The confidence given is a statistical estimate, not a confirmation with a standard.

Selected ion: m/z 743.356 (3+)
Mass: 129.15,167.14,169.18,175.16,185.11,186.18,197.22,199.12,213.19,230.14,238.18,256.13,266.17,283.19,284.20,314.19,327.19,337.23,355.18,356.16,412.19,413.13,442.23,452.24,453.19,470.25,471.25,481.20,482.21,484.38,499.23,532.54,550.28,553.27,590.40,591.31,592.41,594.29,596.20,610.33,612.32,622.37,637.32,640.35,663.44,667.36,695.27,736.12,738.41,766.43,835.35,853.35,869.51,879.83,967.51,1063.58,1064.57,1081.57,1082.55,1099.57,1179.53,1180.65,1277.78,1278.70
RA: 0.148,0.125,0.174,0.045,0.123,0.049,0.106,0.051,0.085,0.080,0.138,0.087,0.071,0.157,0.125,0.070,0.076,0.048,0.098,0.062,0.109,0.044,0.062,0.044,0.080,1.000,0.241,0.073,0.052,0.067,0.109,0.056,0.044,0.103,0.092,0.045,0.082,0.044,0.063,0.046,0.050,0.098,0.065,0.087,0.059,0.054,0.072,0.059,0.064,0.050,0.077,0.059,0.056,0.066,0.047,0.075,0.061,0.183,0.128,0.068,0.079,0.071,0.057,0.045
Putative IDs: {"VPSAPGQESPVPDTKST(ph)PPTR": "70%", "VPSAPGQESPVPDTKS(ph)TPPTR": "25%"}
The site of the modification is ambiguous.
From protein: Microtubule-associated protein 1A (Map1a, Q9QYR6) | Measured neutral mass: 2227.046 Da
Assignments (best match): a2 (169.18), y1 (175.16), b2 (197.22), a3 (256.13), b3-H2O (266.17), a4 (327.19), b4-H2O (337.23), b4 (355.18), y4-NH3 or y12-H2O+++ (453.19), y4 (470.25), y4 13C (471.25), y8++ (484.38), y5-H3PO4 (553.27), y10++ (590.40), b13-H2O++ (622.37), b7 (637.32), b8 (766.43), b9-H2O (835.35), b9 (853.35), y8-H3PO4 (869.51), y10-H3PO4 (1081.57), y9 (1082.55), y10 (1179.53), y12-H3PO4 (1277.78)

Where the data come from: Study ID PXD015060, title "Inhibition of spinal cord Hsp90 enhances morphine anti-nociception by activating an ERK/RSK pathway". In terms of species, the sample is from Mus musculus. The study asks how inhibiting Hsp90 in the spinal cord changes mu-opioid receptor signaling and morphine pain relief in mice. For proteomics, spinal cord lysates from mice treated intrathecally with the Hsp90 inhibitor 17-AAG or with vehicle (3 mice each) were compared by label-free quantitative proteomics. Sample conditions: material: spinal cord lysate; extract: SDS-PAGE gel slice, in-gel trypsin digest. Instrument | Orbitrap Fusion Lumos. The fragment scans are low resolution (about ±0.5 m/z).